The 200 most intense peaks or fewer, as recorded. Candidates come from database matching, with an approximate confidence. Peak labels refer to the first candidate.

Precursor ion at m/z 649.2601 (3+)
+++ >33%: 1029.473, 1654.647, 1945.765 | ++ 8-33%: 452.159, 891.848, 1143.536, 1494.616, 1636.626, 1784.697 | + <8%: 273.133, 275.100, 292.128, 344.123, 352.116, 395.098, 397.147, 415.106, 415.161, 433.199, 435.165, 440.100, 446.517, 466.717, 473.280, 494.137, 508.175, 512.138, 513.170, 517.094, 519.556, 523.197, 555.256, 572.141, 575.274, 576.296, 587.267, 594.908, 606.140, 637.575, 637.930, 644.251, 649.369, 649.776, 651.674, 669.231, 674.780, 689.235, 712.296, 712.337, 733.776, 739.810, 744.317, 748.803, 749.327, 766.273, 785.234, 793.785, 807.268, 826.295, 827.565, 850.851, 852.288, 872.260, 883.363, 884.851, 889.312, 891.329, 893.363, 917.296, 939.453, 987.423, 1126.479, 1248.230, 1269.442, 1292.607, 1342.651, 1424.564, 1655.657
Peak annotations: none
First choice: no reliable match
Neutral mass: 1944.758 Da

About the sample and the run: Organism(s): Homo sapiens. Digestion enzyme: trypsin. The experiment used timsTOF Pro as its mass spectrometer. Processing: isotope clusters collapsed and converted to charge 1; other peaks left as measured.